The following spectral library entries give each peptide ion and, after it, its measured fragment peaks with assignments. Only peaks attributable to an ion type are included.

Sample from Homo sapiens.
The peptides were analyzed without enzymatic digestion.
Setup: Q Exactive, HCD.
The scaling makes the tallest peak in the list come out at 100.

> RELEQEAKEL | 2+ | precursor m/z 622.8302
557.2798 = 100 (b9^2)
856.4149 = 97 (b7)
785.3805 = 68 (b6)
243.1335 = 37 (y2-H2O)
984.5123 = 34 (b8)
548.2751 = 32 (b9-H2O^2)
86.0969 = 25 (imm. L/I)
200.1392 = 18 (int. AK)
295.1648 = 16 (y5^2)
389.2391 = 16 (y3)
528.2747 = 16 (b4)
102.0553 = 15 (imm. E)
828.4180 = 13 (y7-H2O)
656.3351 = 12 (b5)
132.1018 = 11 (y1)
201.0873 = 10 (int. EA)
240.1341 = 10 (int. KE-H2O)
460.2780 = 9 (y4)
173.0924 = 8 (int. EA-CO)
757.3864 = 7 (a6)
261.1445 = 6 (y2)
492.7616 = 6 (b8^2)
329.1803 = 6 (int. EAK)
768.3569 = 5 (b6-NH3)
839.3937 = 5 (b7-NH3)
399.2333 = 5 (b3)
838.4016 = 4 (b7-H2O)
258.1455 = 4 (int. KE)
286.1505 = 4 (b2)
589.3151 = 2 (y5)
371.2343 = 2 (a3)
Estimated confidence: high

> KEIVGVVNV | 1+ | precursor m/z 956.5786
626.3876 = 100 (b6)
725.4558 = 89 (b7)
470.3013 = 46 (b4)
84.0814 = 45 (imm. K-NH3)
839.4984 = 25 (b8)
939.5597 = 24 (parent-NH3)
86.0970 = 21 (imm. L/I)
586.3560 = 17 (y6)
527.3218 = 17 (b5)
598.3927 = 17 (a6)
697.4606 = 13 (a7)
413.2420 = 13 (y4-NH3)
258.1448 = 13 (b2)
371.2300 = 12 (b3)
369.2517 = 10 (int. IVGV)
355.2334 = 9 (int. VGVV)
822.4719 = 8 (b8-NH3)
72.0816 = 8 (imm. V)
442.3052 = 7 (a4)
232.1291 = 6 (y2)
331.1990 = 6 (y3)
243.1341 = 5 (int. EI)
452.2873 = 5 (b4-H2O)
699.4383 = 5 (y7)
707.4427 = 4 (b7-H2O)
256.1659 = 4 (int. VGV)
342.2036 = 4 (int. EIV)
399.2210 = 2 (int. EIVG)
Estimated confidence: high

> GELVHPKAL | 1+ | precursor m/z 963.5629
536.2831 = 100 (b5)
508.2911 = 33 (a5)
428.2870 = 30 (y4)
110.0717 = 25 (imm. H)
565.3467 = 18 (y5)
761.4313 = 12 (b7)
300.1543 = 7 (b3)
399.2246 = 6 (b4)
633.3408 = 6 (b6)
84.0817 = 6 (imm. K-NH3)
86.0975 = 6 (imm. L/I)
331.2365 = 4 (y3)
70.0664 = 4 (imm. P)
187.0715 = 2 (b2)
371.2326 = 2 (a4)
297.1936 = 1 (int. PKA)
363.2159 = 1 (int. HPK)
Estimated confidence: high

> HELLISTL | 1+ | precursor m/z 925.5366
493.2773 = 100 (b4)
606.3607 = 84 (b5)
380.1925 = 50 (b3)
267.1086 = 45 (b2)
110.0716 = 29 (imm. H)
86.0970 = 25 (imm. L/I)
578.3661 = 21 (a5)
693.3925 = 20 (b6)
465.2825 = 14 (a4)
675.3826 = 14 (b6-H2O)
776.4310 = 11 (b7-H2O)
794.4420 = 10 (b7)
907.5300 = 9 (parent-H2O)
356.2185 = 6 (int. ELL)
132.1018 = 6 (y1)
243.1337 = 6 (int. EL)
227.1750 = 5 (int. LL)
239.1137 = 4 (a2)
215.1394 = 4 (y2-H2O)
659.4360 = 3 (y6)
340.2579 = 3 (int. LLI)
102.0547 = 3 (imm. E)
588.3530 = 3 (b5-H2O)
320.1810 = 2 (y3)
475.2649 = 2 (b4-H2O)
469.3032 = 2 (int. ELLI)
Estimated confidence: high